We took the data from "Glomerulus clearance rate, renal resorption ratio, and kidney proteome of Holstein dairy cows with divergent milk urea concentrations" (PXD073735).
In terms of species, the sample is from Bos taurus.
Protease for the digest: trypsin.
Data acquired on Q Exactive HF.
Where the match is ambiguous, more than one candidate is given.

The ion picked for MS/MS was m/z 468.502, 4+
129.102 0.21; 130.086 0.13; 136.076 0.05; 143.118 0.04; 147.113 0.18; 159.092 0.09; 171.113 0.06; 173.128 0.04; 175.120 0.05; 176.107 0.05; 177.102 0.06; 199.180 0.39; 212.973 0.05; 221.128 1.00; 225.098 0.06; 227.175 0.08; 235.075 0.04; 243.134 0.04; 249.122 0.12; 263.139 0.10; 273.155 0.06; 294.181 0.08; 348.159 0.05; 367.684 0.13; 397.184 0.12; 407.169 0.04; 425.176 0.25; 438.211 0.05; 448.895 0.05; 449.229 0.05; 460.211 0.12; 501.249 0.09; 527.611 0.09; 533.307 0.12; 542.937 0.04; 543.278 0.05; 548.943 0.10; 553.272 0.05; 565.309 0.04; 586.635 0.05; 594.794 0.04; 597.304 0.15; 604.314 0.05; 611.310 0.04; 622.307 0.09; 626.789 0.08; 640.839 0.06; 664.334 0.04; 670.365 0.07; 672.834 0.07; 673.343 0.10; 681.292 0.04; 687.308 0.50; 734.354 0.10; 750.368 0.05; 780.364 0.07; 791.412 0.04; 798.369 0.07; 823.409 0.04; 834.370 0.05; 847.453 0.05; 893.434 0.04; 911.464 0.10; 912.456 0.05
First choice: ILGSGVHSSSVLHGM(+15.99)VFK (99%)
Monoisotopic mass: 1869.9771 Da
Explained intensity: 33%
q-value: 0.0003
Peak assignments:
- y1, 147.11
- y2, 294.18
- y5, 597.30
- y6, 734.35
- y6²⁺, 367.68
- y7, 847.45
- y11²⁺, 604.31
- y12²⁺, 672.83
- y12³⁺, 448.90
- y16³⁺, 548.94
- y17³⁺, 586.64
- b2, 227.18
- y1-H2O, 129.10
- y1-NH3, 130.09
- y5-CH4SO, 533.31
- y6-CH4SO, 670.37
- y12-CH4SO²⁺, 640.84
- y12-NH3²⁺, 664.33
- a2, 199.18
- y12³⁺+i, 449.23